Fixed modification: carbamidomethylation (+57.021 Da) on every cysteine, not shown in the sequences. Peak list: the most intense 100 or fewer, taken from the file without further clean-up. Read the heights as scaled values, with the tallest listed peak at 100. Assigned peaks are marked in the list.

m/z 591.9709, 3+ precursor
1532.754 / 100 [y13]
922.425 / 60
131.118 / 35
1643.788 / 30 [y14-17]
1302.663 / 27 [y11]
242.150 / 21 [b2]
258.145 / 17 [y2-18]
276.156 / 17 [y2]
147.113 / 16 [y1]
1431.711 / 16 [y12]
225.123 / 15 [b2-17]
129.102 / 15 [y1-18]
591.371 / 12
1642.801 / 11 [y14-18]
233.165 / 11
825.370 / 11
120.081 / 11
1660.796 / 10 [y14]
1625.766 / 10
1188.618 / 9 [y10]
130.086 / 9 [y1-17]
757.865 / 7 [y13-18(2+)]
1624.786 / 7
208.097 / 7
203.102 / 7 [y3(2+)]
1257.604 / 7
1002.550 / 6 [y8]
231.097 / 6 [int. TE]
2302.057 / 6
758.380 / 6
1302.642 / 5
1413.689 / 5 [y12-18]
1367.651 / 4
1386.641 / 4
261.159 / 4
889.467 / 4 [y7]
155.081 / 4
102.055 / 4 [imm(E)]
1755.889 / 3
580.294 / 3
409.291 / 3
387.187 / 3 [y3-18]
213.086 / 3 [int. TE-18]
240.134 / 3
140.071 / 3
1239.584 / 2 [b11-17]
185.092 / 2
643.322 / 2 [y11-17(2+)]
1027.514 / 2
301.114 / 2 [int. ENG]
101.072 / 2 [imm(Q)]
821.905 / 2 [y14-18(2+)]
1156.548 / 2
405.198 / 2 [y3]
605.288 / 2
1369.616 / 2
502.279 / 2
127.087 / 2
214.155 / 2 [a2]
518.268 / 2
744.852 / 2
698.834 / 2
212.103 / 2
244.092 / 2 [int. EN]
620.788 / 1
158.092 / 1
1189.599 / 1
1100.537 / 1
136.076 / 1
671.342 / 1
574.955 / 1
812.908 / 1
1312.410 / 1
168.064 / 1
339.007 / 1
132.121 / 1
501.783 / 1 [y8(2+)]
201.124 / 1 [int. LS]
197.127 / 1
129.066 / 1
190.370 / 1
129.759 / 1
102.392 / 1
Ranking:
- LQTENGELSRQLEEK: 99%
Chemical formula: C73H124N22O29
Calculated mass: 1772.8905 Da
Precursor error: +0.2 ppm
Share of listed intensity explained: 59%
Backbone bonds with an ion: 10 of 14
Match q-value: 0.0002
Observed mass: 1772.891 Da
Order not fixed by the main ion series: G6-E7, S9-L12

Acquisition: The sample was taken from Danio rerio. Experimental condition: material: larval heads. Protease for the digest: trypsin. Spectra were acquired on Q Exactive. These are deconvoluted peaks, so an ion of higher charge, the precursor included, can appear at its 1+ m/z.